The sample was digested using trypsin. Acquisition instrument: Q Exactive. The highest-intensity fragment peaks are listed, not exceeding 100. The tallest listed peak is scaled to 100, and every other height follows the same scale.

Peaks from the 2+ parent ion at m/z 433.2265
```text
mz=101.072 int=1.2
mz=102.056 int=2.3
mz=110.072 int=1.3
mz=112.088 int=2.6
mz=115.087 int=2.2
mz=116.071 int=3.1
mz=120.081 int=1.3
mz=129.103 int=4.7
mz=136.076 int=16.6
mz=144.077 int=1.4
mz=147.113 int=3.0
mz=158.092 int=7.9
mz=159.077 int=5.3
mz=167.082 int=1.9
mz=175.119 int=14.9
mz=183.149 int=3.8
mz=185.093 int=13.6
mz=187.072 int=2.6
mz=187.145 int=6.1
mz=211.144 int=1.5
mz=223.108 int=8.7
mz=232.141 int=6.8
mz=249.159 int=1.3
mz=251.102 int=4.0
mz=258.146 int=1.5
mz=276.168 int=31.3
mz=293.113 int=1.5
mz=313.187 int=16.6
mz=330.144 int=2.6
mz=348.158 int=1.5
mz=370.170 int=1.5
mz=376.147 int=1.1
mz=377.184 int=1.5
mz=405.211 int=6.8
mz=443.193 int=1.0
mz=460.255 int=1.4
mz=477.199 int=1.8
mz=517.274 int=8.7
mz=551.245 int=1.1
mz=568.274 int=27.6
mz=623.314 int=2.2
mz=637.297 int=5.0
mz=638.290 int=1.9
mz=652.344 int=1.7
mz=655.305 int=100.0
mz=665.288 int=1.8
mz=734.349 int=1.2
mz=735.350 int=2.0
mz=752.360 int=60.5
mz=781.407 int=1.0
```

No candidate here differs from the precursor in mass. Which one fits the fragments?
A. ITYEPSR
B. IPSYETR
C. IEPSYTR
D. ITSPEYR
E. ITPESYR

B
Match counts for b and y ions: 2 for A, 7 for B, 4 for C, 2 for D and 2 for E.

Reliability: 99%
What each peak is: 102.056 Imm-E, 112.088 Imm-R-17, 136.076 Imm-Y, 158.092 y1-17, 167.082 internal PS-18, 175.119 y1, 183.149 a2, 185.093 internal PS, 211.144 b2, 223.108 internal SY-28, 251.102 internal SY, 276.168 y2, 293.113 internal YE, 330.144 internal PSY-18, 348.158 internal PSY, 405.211 y3, 477.199 internal PSYE, 551.245 y4-17, 568.274 y4, 637.297 y5-18, 655.305 y5, 734.349 y6-18, 752.360 y6